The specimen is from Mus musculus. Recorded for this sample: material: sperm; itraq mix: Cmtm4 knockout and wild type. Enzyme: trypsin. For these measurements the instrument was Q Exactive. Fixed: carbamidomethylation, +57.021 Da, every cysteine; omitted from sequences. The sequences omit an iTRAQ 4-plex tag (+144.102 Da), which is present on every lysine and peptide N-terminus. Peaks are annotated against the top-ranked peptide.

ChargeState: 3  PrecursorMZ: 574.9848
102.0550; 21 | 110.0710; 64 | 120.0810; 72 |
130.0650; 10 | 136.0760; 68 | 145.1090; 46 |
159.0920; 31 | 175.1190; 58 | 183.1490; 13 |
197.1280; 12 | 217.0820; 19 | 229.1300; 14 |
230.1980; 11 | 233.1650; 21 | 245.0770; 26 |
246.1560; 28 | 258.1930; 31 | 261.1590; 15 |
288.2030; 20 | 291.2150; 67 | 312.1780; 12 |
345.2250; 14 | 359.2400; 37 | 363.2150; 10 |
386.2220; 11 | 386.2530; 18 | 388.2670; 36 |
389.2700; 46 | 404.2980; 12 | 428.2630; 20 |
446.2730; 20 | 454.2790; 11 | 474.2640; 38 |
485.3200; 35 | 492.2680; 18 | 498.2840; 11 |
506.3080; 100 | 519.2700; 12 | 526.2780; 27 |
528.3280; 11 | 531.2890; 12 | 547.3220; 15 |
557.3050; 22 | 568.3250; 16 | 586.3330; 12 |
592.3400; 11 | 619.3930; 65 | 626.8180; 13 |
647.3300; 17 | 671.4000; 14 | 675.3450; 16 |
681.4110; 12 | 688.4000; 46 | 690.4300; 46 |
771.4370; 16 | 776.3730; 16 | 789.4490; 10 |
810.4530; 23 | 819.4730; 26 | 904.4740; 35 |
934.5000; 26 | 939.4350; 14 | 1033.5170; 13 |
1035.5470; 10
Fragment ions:
175.12	y1+ +R
246.16	y2+ +A
359.24	y3+ +I
506.31	y4+ +F
619.39	y5+ +L
690.43	y6+ +A
819.47	y7+ +E
934.50	y8+ +D
1035.55	y9+ +T
258.19	b1+ +I
345.23	b2+ +S
446.27	b3+ +T
688.40	b5+ +EL
789.45	b6+ +T
904.47	b7+ +D
1033.52	b8+ +E
229.13	y2-NH3+
428.26	b3-H2O+
557.31	b4-H2O+
771.44	b6-H2O+
230.20	a1+
217.08	int. TD
233.17	int. LF-CO
245.08	int. DE
261.16	int. LF
102.06	immonium E
120.08	immonium F
145.11	whole tag
Plausible peptides:
#1 ISTELTDEALFIAR, probability 99%
Molecular formula: C74[13C]3H127N18[15N]O25
Theoretical neutral mass: 1721.9322 Da
Precursor mass error: +0.2 ppm
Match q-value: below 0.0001
Protein: CDIP transferase, opposite strand (Cdiptos, A0A1D5RM53)
Neutral mass: 1721.933 Da